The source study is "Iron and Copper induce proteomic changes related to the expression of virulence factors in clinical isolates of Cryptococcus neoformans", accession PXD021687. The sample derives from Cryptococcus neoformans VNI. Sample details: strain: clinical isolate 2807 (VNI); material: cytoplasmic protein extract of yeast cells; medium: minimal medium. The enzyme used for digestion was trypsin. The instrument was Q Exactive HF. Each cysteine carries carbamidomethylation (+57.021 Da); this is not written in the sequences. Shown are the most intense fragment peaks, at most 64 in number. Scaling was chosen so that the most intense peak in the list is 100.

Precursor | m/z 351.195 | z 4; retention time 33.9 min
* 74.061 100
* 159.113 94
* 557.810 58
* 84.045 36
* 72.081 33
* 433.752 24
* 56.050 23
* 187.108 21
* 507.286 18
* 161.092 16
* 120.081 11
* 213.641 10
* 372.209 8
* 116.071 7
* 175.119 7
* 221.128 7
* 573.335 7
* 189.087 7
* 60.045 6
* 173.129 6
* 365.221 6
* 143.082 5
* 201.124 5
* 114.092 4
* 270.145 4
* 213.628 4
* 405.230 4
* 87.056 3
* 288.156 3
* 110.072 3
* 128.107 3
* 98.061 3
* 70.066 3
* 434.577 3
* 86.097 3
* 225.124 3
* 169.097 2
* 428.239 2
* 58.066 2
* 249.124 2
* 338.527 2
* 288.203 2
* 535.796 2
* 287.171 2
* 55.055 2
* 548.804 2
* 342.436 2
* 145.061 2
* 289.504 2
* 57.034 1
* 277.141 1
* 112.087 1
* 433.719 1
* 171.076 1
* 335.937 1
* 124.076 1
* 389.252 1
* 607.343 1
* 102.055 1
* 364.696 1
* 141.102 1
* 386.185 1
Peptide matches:
1. TSVTFHRPSTLR: 99%
PTMs: none
Monoisotopic mass: 1400.7524 Da
Share of listed intensity explained: 79%
Source protein: Large subunit ribosomal protein L23 (CNAG_03053, J9VGW3)
Position in protein: 40-51
Peak annotations:
ion	m/z
y1	175.119
y2	288.203
y3	389.252
y5	573.335
y5 2+	287.171
y6 2+	365.221
y7 2+	433.752
y7 3+	289.504
y8 2+	507.286
y8 3+	338.527
y9 2+	557.810
y9 3+	372.209
y10 2+	607.343
y10 3+	405.230
b2	189.087
b3	288.156
y9-H2O 2+	548.804
b2-H2O	171.076
b3-H2O	270.145
a1	74.061
a2	161.092
internal-SV-CO	159.113
internal-SV-H2O	169.097
internal-VT-CO	173.129
internal-SV	187.108
internal-VT	201.124
internal-TF-CO	221.128
internal-TF	249.124
internal-TFH	386.185
S immonium	60.045
P immonium	70.066
V immonium	72.081
L/I immonium	86.097
H immonium	110.072
R-NH3 immonium	112.087
F immonium	120.081